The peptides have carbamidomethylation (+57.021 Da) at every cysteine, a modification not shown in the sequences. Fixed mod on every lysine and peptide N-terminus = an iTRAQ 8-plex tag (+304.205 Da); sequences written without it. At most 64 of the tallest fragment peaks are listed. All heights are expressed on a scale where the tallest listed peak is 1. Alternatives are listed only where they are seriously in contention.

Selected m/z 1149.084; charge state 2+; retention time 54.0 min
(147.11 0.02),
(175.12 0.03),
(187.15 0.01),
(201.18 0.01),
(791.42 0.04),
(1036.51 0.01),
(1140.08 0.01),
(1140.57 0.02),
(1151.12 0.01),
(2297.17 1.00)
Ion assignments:
175.12	y1 +R
1036.51	y9
791.42	b6
1140.08	parent-H2O²⁺
1140.57	parent-NH3²⁺
2297.17	parent
Match: GTGGVDTAAVGAVFDISNADR
Probability correct: 60%

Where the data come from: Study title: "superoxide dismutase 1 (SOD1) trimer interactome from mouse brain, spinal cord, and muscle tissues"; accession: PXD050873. The sample was obtained from Mus musculus. Recorded for this sample: genotype: wild type; material: skeletal muscle; extract: bead-bound proteins from SOD1 pull-down. Protease for the digest: trypsin. Acquisition instrument: 5800 TOF/TOF.